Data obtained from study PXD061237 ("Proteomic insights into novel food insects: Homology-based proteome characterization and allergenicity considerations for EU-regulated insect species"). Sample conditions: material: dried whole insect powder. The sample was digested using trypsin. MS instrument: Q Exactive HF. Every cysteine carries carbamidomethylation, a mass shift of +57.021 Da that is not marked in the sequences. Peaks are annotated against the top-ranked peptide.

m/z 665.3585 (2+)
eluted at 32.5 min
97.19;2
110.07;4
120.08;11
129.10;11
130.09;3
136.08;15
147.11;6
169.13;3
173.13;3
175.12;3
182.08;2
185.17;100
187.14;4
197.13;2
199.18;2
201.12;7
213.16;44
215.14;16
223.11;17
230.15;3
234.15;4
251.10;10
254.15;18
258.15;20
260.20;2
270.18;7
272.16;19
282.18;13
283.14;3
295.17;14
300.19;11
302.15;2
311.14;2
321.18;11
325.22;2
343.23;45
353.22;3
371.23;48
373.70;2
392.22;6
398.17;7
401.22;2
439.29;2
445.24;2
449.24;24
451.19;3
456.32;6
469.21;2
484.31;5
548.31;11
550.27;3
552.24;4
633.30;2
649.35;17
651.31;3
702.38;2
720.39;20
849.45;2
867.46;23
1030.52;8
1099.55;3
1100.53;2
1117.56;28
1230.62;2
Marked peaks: 147.11 (y1), 234.15 (y2), 321.18 (y3), 392.22 (y4), 449.24 (y5), 548.31 (y6), 649.35 (y7), 720.39 (y8), 867.46 (y9), 1030.52 (y10), 1117.56 (y11), 213.16 (b2), 300.19 (b3), 129.10 (y1-18), 130.09 (y1-17), 702.38 (y8-18), 849.45 (y9-18), 1099.55 (y11-18), 1100.53 (y11-17), 282.18 (b3-18), 445.24 (b4-18), 185.17 (a2), 173.13 (int. IS-28), 201.12 (int. IS), 223.11 (int. SY-28), 251.10 (int. SY), 254.15 (int. ATV-18), 258.15 (int. TVG), 272.16 (int. ATV), 283.14 (int. YF-28), 311.14 (int. YF), 398.17 (int. SYF), 469.21 (int. SYFA), 120.08 (imm F), 136.08 (imm Y)
Ranking:
1. VISYFATVGASSK (0.99)
Mods: none
Elemental formula: C61H96N14O19
Theoretical neutral mass: 1328.6976 Da
Error: +3.6 ppm
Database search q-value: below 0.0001
Source protein: Myosin heavy chain isoform L (Mhc, A0A1B1NJ80)
Position in protein: 194-206
Neutral mass: 1328.702 Da